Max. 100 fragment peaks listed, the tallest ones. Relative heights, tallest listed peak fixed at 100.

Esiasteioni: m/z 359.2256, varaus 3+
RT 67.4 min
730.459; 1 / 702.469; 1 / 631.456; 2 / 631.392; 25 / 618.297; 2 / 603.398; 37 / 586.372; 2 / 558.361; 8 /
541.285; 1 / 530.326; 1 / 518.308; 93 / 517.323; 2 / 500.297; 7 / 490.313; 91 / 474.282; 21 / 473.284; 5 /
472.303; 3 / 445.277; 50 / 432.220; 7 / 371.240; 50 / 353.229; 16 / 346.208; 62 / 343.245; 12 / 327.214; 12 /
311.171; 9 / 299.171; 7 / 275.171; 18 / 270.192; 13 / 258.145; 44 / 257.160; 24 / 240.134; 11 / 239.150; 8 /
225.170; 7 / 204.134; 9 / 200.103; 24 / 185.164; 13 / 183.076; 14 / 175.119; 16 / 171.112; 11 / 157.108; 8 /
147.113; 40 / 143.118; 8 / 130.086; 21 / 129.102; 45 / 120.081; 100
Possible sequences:
1. RLTFLVAQK | 99%
Cleavages seen: 7 of 8; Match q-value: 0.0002; Residues the ladder does not order: R1-L2
Matched peaks:
120.081,imm F
129.102,y1-H2O
130.086,y1-NH3
143.118,int VA-CO
147.113,y1
171.112,int VA
200.103,int AQ
257.160,y2-H2O
258.145,y2-NH3
270.192,b2
275.171,y2
299.171,int VAQ
343.245,a3
346.208,y3
353.229,b3-H2O
371.240,b3
445.277,y4
490.313,a4
500.297,b4-H2O
518.308,b4
558.361,y5
603.398,a5
631.392,b5
702.469,a6
730.459,b6

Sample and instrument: Species in the dataset: Homo sapiens and Mus musculus. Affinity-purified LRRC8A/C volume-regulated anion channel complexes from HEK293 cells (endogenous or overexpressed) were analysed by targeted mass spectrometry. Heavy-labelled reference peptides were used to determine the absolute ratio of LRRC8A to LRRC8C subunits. Cleaved with trypsin. The measurements were made on Orbitrap Exploris 480.